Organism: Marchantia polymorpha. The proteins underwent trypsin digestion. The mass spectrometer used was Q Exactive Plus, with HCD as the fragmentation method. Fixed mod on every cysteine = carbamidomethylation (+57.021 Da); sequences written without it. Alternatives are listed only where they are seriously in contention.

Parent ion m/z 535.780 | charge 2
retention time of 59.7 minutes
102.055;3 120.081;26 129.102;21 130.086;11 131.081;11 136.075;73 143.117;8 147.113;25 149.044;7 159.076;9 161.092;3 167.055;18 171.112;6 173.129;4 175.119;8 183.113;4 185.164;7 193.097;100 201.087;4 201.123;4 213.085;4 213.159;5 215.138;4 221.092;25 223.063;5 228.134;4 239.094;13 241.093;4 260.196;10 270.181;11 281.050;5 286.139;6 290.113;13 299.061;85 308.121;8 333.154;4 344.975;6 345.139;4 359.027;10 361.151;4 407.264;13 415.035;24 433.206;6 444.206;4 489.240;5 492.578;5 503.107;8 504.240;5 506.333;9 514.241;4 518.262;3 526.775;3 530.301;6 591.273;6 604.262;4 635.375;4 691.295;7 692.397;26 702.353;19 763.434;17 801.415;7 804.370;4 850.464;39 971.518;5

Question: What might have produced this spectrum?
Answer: GYSAGEVFIK (confidence 99%)

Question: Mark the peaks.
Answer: 193.097 [a2], 136.075 [Imm-Y], 850.464 [y8], 692.397 [y6], 120.081 [Imm-F], 221.092 [b2], 147.113 [y1], 129.102 [y1-H2O], 763.434 [y7], 290.113 [b3-H2O], 407.264 [y3], 130.086 [y1-NH3], 131.081 [int SA-CO], 260.196 [y2], 506.333 [y4], 159.076 [int SA], 308.121 [b3], 433.206 [int GEVF], 286.139 [int GEV], 635.375 [y5], 361.151 [b4-H2O], 345.139 [int SAGE], 526.775 [parent-H2O++], 102.055 [Imm-E]

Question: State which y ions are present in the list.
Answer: y1, y2, y3, y4, y5, y6, y7 and y8.

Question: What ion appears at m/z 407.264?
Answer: Assignment for m/z 407.264: y3, i.e. the last 3 residues (FIK), charge 1+.

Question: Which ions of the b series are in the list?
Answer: b2 and b3.

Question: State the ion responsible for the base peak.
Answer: m/z 193.097: a2, the first 2 residues (GY), charge 1+, minus CO.